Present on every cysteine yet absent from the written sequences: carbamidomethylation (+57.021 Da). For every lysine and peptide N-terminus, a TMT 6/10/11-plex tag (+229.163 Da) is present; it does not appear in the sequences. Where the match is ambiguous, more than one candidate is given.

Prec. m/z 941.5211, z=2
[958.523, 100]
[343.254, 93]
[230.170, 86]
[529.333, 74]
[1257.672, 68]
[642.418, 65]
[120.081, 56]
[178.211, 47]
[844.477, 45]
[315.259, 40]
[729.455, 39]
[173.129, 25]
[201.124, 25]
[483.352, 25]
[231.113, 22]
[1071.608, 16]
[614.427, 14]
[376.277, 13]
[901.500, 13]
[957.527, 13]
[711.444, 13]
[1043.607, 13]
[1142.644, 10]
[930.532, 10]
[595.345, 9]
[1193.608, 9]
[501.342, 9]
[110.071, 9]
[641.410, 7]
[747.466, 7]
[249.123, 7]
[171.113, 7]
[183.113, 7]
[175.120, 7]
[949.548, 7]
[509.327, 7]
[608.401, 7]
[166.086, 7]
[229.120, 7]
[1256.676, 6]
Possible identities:
* IWISNGGLADIFTVF (confidence 0.99)
Elemental formula: C88[13C]4H137N18[15N]O23 | Calculated monoisotopic mass: 1881.0239 Da | Mass error: +2.0 ppm | Explained intensity: 59% | Backbone bonds with an ion: 7 of 14 | Protein match: Very long-chain specific acyl-CoA dehydrogenase, mitochondrial (Acadvl, P50544) | Protein positions: 249-263 | Organism: Mus musculus | Order not fixed by the main ion series: N5-G7, L8-D10, I11-V14
Peaks accounted for:
immonium F	120.081
y1	166.086
int(GL)	171.113
int(IS-28)	173.129
int(IS-18)	183.113
int(IS)	201.124
int(DI)	229.120
cleaved tag	230.170
int(FT-18)	231.113
int(FT)	249.123
a1	315.259
b1	343.254
a2	501.342
b2	529.333
a3	614.427
b3	642.418
b4-18	711.444
b4	729.455
b7	957.527
b10	1256.676

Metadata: The sample material stems from Mus musculus. Sample conditions: run type: fraction series; material: soleus muscle. Protease for the digest: trypsin. MS/MS on LTQ Orbitrap Elite, fragmentation by HCD.